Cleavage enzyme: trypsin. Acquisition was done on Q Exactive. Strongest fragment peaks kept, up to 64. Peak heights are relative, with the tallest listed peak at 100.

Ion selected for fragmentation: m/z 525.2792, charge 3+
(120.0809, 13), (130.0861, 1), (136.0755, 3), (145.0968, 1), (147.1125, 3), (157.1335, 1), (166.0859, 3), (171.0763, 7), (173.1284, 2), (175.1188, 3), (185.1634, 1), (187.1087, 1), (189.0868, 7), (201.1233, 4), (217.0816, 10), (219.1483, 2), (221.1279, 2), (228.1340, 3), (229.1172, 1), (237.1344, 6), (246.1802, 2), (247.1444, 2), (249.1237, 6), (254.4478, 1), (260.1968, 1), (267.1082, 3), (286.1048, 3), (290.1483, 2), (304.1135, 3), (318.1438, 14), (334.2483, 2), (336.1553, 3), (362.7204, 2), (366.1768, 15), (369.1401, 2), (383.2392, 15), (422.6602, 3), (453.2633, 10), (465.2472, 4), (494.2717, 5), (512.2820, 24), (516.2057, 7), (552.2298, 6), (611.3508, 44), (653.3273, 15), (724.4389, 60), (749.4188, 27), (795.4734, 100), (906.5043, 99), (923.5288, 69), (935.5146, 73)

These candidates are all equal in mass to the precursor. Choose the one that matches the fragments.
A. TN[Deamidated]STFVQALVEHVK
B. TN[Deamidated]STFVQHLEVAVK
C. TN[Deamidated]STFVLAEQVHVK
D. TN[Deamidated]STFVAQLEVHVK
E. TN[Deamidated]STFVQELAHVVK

TN[Deamidated]STFVQALVEHVK (A). The b and y ion matches total 12 for A, 7 for B, 7 for C, 10 for D and 8 for E.

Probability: 98%
Assignments: {"y1": 147.1125, "y2": 246.1802, "y3": 383.2392, "y4": 512.2820, "y5": 611.3508, "y6": 724.4389, "y6^2": 362.7204, "y7": 795.4734, "y8": 923.5288, "b2": 217.0816, "b3": 304.1135, "b5": 552.2298, "y1-NH3": 130.0861, "y4-H2O": 494.2717, "y8-NH3": 906.5043, "y8-H2O^2": 453.2633, "b3-H2O": 286.1048, "a2": 189.0868, "internal-VE-CO": 201.1233, "internal-FV-CO": 219.1483, "internal-TF-CO": 221.1279, "internal-VQ": 228.1340, "internal-VE": 229.1172, "internal-HV": 237.1344, "internal-FV": 247.1444, "internal-TF": 249.1237, "internal-EH": 267.1082, "internal-STF-H2O": 318.1438, "internal-STF": 336.1553, "internal-VEH": 366.1768, "internal-VEHV": 465.2472, "immonium F": 120.0809}